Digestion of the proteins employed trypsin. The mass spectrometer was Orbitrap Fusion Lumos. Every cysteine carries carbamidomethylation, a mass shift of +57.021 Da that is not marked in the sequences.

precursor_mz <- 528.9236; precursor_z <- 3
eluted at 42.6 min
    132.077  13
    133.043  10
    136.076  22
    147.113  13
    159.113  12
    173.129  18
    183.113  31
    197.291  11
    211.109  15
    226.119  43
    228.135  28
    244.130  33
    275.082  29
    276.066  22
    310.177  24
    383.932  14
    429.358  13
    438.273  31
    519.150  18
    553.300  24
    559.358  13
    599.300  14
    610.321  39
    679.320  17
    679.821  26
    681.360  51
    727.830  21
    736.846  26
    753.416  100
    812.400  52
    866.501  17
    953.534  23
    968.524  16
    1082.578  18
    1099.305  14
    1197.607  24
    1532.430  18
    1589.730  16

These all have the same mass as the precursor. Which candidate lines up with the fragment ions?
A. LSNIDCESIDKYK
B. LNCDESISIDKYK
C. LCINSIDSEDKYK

B
The b and y ion matches total 5 for A, 12 for B and 4 for C.

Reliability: high, 99%
Assignments: y6 at 753.416, internal DK at 244.130, y3 at 438.273, internal NC at 275.082, b2 at 228.135, y11^2 13C at 679.821, y4 at 553.300, y2 at 310.177, y10 at 1197.607, y8 at 953.534, internal CD at 276.066, imm. Y at 136.076, y12-17^2 at 727.830, y9 at 1082.578, internal NCDE at 519.150, y7 at 866.501, y11^2 at 679.320, b2-17 at 211.109, y10^2 at 599.300, y1 at 147.113, imm. C(cam) at 133.043